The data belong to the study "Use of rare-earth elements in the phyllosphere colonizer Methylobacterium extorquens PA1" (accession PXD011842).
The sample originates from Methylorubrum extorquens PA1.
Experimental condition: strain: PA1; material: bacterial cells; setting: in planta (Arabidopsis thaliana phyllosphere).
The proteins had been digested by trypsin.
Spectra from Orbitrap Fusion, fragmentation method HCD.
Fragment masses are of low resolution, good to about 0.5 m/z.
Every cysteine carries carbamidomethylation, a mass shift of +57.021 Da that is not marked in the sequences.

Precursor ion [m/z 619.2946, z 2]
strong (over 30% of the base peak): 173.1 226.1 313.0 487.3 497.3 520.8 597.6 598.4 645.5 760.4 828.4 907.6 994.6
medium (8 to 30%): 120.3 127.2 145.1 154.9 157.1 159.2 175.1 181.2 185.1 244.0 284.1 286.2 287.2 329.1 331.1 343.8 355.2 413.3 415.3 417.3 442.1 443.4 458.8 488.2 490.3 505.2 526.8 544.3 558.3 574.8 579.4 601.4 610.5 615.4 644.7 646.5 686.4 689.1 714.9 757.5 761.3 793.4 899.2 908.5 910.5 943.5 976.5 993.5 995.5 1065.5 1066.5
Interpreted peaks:
- 175.1: y_1 +R
- 487.3: y_5
- 558.3: y_6 +A
- 645.5: y_7 +S
- 760.4: y_8 +D
- 907.6: y_9 +F
- 994.6: y_10 +S
- 1065.5: y_11 +A
- 173.1: b_2 +AT
- 331.1: b_4 +AS
- 976.5: b_11
- 157.1: y_1-H2O
- 226.1: b_3-H2O
- 145.1: a_2
- 610.5: p-H2O²⁺
- 120.3: immonium F
- 488.2: y_5 13C
- 646.5: y_7 13C
- 761.3: y_8 13C
- 908.5: y_9 13C
- 995.5: y_10 13C
- 1066.5: y_11 13C
Peptide: ATASFDSAPGASR
Chance of being right: 99%
Also possible: none
Precursor error: +0.9 ppm
Intensity explained: 50%
Bonds covered: 9 of 12
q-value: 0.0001
Protein's organism: Methylorubrum extorquens
Neutral mass: 1236.575 Da